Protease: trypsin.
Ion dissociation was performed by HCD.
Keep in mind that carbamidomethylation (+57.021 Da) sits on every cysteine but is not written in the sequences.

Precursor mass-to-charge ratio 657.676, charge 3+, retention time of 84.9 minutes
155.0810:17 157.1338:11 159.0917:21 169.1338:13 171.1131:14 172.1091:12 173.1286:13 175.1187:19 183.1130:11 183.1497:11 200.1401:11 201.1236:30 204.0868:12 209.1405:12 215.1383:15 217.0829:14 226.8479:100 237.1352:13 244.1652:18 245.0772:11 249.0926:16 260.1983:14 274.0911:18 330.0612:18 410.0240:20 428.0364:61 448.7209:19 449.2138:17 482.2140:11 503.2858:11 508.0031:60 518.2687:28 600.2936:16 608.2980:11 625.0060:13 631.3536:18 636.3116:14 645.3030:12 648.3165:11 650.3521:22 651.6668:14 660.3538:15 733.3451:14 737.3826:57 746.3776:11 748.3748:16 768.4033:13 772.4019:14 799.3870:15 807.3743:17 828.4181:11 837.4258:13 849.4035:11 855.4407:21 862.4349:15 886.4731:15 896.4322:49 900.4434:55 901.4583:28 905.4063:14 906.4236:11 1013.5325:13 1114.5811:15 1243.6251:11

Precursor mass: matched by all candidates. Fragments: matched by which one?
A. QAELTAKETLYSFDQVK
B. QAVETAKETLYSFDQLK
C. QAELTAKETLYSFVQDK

Answer: B
b and y ions matched in the spectrum: 2 for A, 11 for B and 2 for C.

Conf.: confident
Peak annotations: a2 at 172.1091; y2 at 260.1983; y4 at 503.2858; b6 at 600.2936; y5 at 650.3521; p-H2O 3+ at 651.6668; y6 at 737.3826; y13 2+ at 772.4019; y14-NH3 2+ at 828.4181; y15 2+ at 886.4731; y7 at 900.4434; y8 at 1013.5325; y9 at 1114.5811; y10 at 1243.6251